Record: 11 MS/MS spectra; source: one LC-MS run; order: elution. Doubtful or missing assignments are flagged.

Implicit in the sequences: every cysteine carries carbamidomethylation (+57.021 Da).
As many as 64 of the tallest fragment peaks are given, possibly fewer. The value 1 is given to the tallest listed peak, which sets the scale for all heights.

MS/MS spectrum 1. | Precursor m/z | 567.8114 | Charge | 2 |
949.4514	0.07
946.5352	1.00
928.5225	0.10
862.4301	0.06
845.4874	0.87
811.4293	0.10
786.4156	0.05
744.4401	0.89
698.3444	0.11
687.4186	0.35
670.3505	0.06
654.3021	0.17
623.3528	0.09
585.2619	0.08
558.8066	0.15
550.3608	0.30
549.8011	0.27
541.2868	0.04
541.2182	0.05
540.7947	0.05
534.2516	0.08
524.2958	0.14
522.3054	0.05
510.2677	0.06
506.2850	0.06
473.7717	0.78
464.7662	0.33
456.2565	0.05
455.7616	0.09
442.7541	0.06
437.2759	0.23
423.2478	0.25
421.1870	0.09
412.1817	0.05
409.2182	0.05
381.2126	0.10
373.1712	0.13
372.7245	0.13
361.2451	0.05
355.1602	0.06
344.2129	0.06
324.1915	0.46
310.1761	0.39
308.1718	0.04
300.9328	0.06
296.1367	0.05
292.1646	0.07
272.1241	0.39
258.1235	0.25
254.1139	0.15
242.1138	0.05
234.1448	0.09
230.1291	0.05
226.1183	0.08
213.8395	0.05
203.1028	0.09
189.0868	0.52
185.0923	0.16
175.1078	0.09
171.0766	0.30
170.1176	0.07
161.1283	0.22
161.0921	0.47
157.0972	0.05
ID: no confident match

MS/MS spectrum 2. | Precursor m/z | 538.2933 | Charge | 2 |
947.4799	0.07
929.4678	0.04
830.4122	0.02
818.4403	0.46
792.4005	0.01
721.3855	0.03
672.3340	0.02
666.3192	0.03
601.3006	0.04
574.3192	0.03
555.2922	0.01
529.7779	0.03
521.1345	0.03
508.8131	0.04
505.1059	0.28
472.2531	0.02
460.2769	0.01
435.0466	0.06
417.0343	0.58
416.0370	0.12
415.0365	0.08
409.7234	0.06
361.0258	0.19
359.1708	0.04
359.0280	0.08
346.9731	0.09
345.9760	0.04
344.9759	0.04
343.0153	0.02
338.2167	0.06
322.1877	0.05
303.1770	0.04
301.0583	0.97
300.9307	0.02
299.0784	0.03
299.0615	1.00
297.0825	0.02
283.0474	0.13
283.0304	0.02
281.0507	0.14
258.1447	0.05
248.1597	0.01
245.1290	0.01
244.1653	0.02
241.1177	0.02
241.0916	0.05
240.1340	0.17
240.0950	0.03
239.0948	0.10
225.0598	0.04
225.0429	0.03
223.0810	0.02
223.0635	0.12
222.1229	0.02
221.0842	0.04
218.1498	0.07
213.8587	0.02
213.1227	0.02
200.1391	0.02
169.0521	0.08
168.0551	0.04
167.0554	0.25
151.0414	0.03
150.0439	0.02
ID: KEPFNLEAK, 98%
Ion assignments:
200.1391 y2-H2O
218.1498 y2
240.1340 b2-H2O
241.1177 b2-NH3
258.1447 b2
409.7234 y7(2+)
460.2769 y4
529.7779 p-NH3(2+)
574.3192 y5
721.3855 y6
818.4403 y7
929.4678 b8
947.4799 y8

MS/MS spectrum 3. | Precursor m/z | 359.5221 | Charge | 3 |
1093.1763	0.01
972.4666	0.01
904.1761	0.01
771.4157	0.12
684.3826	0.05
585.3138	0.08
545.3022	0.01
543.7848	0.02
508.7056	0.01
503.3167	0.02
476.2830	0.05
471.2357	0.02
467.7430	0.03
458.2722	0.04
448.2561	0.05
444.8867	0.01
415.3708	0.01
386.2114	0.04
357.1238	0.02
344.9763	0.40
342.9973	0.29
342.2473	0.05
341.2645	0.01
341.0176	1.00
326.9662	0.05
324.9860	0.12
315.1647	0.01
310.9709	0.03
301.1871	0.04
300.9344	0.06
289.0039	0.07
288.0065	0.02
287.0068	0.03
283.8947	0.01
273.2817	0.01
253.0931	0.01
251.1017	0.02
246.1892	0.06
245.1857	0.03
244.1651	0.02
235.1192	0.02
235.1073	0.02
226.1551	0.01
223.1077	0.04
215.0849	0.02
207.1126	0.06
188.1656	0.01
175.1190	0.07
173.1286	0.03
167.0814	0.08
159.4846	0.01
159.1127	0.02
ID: AAYSVHFGPK, 90%
Ion assignments:
226.1551 y2-H2O
244.1651 y2
301.1871 y3
386.2114 y7(2+)
448.2561 y4
467.7430 y8(2+)
585.3138 y5
684.3826 y6
771.4157 y7

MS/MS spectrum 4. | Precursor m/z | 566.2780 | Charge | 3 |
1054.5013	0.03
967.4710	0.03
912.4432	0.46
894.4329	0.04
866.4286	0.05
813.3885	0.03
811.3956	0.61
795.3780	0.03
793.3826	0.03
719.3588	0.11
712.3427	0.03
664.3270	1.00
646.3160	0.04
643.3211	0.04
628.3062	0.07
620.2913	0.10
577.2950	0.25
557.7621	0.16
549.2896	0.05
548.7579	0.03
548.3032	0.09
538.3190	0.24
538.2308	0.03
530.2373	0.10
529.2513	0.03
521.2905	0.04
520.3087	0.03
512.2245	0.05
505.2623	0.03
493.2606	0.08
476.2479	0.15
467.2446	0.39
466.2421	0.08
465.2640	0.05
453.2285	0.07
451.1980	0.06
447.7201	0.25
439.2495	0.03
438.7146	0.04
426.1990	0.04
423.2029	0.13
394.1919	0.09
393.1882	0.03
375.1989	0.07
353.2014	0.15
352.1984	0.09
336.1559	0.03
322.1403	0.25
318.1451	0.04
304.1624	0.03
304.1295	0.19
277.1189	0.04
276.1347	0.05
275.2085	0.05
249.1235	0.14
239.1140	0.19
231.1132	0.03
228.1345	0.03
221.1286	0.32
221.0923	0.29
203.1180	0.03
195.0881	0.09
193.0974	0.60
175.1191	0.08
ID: GHYTAISTFVDDDKK, 99%
Ion assignments:
195.0881 b2
275.2085 y2
505.2623 y4
512.2245 b5-H2O
530.2373 b5
620.2913 y5
643.3211 b6
712.3427 b7-H2O
719.3588 y6
811.3956 y14-H2O(2+)
813.3885 b8-H2O
866.4286 y7
967.4710 y8
1054.5013 y9

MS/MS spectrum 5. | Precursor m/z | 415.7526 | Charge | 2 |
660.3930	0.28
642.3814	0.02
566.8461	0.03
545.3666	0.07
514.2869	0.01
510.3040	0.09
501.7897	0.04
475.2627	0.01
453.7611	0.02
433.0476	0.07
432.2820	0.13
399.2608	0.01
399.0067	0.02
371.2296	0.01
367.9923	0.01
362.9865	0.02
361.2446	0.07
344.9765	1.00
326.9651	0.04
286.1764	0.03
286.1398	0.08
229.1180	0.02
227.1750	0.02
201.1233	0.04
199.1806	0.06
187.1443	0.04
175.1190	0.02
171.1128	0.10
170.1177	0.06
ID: no peptide assigned

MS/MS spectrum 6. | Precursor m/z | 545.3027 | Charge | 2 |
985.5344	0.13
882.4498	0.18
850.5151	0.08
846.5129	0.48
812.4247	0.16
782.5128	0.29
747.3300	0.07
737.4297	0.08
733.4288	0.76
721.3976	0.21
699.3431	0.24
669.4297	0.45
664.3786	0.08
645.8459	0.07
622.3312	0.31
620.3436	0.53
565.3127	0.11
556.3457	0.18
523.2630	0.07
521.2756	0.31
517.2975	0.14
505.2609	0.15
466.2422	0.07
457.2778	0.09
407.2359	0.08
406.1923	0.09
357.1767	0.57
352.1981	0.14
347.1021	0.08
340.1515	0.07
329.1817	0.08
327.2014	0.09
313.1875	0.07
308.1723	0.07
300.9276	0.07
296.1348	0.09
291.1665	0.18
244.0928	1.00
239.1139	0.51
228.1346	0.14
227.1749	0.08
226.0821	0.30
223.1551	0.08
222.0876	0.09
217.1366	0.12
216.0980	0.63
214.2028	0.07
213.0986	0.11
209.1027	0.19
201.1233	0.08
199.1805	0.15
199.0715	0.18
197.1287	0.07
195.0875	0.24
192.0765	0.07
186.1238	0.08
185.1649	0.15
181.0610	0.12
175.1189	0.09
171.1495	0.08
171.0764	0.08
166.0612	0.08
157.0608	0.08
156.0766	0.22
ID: NEILVNM[+15.9949]IK, 85%; alternatively anything else, 15%
Ion assignments:
199.1805 IL-CO internal
216.0980 a2
226.0821 b2-H2O
227.1749 IL internal
244.0928 b2
327.2014 LVN internal
329.1817 a3
340.1515 b3-NH3
357.1767 b3
407.2359 y3
457.2778 y4-CH4SO
521.2756 y4
556.3457 y5-CH4SO
620.3436 y5
669.4297 y6-CH4SO
733.4288 y6
782.5128 y7-CH4SO
846.5129 y7

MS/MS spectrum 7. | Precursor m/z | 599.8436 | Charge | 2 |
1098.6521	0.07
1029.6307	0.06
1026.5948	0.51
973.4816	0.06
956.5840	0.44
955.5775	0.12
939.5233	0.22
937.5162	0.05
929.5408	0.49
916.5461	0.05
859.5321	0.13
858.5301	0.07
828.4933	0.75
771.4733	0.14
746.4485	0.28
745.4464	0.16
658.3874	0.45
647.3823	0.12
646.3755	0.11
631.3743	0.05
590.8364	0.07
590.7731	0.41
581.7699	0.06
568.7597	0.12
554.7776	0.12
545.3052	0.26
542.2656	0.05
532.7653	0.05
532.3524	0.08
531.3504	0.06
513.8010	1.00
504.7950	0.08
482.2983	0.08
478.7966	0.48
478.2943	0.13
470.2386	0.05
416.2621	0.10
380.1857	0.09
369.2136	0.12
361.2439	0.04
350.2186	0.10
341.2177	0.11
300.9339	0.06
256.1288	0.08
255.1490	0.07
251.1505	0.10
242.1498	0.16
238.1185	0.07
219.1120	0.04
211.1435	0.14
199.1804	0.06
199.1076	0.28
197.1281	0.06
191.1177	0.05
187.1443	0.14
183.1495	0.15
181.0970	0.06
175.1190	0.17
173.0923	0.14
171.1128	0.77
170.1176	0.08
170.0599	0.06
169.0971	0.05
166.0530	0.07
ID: ATPTGLLEQIR, 99%
Ion assignments:
173.0923 b2
175.1190 y1
238.1185 PTG-H2O internal
242.1498 a3
256.1288 PTG internal
369.2136 PTGL internal
416.2621 y3
482.2983 PTGLL internal
504.7950 y9-H2O(2+)
513.8010 y9(2+)
545.3052 y4
590.8364 p-H2O(2+)
658.3874 y5
771.4733 y6
828.4933 y7
929.5408 y8
1026.5948 y9

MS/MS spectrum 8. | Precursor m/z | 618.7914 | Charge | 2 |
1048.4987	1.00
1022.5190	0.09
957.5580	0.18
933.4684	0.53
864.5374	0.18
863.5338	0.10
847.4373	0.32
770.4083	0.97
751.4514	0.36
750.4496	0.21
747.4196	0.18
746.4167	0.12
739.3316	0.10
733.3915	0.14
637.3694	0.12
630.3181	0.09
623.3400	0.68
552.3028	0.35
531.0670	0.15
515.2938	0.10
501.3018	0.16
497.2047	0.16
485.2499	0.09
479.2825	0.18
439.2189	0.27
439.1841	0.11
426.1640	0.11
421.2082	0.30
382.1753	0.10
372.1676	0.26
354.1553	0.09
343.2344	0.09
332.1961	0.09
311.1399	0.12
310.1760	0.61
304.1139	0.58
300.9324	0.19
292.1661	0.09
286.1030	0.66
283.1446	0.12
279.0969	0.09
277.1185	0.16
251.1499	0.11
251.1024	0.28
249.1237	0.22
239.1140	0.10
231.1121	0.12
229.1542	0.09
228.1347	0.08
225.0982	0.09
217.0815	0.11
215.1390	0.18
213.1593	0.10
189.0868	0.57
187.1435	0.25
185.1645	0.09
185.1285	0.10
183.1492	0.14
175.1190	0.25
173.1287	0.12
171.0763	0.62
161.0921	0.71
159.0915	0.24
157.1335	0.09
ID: STDYFALEYK, 98%
Ion assignments:
157.1335 AL-CO internal
161.0921 a2
171.0763 b2-H2O
185.1285 AL internal
189.0868 b2
217.0815 TD internal
251.1024 DY-CO internal
279.0969 DY internal
283.1446 YF-CO internal
286.1030 b3-H2O
292.1661 y2-H2O
304.1139 b3
310.1760 y2
311.1399 YF internal
332.1961 FAL internal
382.1753 YFA internal
421.2082 y3-H2O
426.1640 DYF internal
439.2189 y3
497.2047 DYFA internal
552.3028 y4
623.3400 y5
770.4083 y6
933.4684 y7
1048.4987 y8

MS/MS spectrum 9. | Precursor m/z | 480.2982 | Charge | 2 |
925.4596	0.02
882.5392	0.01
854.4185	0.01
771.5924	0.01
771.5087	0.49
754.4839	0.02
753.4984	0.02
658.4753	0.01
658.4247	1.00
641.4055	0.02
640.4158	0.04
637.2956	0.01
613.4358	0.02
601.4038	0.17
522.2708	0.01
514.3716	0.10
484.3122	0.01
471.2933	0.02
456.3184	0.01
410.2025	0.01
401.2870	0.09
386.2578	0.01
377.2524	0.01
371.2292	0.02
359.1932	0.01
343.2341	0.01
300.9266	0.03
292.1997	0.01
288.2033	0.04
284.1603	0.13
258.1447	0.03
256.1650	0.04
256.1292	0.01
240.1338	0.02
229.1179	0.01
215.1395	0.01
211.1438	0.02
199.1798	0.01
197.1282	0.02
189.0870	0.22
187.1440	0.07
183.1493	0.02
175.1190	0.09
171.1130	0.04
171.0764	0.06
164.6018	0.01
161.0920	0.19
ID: STIGSLLLR, 98%
Ion assignments:
161.0920 a2
171.0764 b2-H2O
171.1130 IG internal
175.1190 y1
187.1440 TI-CO internal
189.0870 b2
197.1282 TI-H2O internal
215.1395 TI internal
240.1338 IGS-H2O internal
258.1447 IGS internal
284.1603 b3-H2O
288.2033 y2
292.1997 y5-H2O(2+)
359.1932 b4
371.2292 IGSL internal
377.2524 y7-H2O(2+)
386.2578 y7(2+)
401.2870 y3
471.2933 p-H2O(2+)
514.3716 y4
601.4038 y5
640.4158 y6-H2O
658.4247 y6
753.4984 y7-H2O
754.4839 y7-NH3
771.5087 y7

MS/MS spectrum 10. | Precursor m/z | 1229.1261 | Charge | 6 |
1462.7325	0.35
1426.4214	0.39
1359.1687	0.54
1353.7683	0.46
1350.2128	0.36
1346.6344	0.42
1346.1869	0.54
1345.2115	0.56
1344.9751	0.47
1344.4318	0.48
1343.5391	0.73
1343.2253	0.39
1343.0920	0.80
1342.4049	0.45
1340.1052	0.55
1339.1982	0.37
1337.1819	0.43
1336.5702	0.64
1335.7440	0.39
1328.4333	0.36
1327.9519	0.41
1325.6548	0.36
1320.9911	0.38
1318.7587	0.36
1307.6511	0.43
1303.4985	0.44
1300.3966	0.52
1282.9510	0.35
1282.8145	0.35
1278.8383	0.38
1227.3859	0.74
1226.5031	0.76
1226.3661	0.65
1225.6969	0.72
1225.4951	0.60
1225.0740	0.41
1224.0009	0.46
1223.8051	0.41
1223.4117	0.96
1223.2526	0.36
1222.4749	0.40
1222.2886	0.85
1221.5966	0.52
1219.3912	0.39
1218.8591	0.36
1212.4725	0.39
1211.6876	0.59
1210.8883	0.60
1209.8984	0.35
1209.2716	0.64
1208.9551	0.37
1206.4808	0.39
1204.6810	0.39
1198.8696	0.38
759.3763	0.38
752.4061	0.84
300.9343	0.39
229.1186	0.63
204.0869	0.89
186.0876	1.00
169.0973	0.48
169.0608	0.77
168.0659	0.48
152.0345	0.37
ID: not identified

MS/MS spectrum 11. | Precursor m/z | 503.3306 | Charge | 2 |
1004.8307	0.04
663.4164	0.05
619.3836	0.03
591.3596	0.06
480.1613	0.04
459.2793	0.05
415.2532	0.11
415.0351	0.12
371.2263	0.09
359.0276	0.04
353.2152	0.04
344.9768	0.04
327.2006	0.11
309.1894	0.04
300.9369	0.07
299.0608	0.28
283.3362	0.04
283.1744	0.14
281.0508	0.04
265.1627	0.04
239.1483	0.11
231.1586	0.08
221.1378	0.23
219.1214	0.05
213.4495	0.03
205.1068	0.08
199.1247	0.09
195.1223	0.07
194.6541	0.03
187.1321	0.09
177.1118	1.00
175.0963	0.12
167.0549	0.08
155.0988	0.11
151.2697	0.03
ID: no peptide assigned

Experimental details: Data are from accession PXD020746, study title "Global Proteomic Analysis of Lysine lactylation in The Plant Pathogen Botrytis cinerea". Sample conditions: organism: Botrytis cinerea; strain: B05.10; material: mycelium; genotype: wild type; medium: YEPD; extract: anti-lactyllysine enriched tryptic peptides. The sample was digested using trypsin. For these measurements the instrument was Q Exactive HF and fragmentation was done by HCD.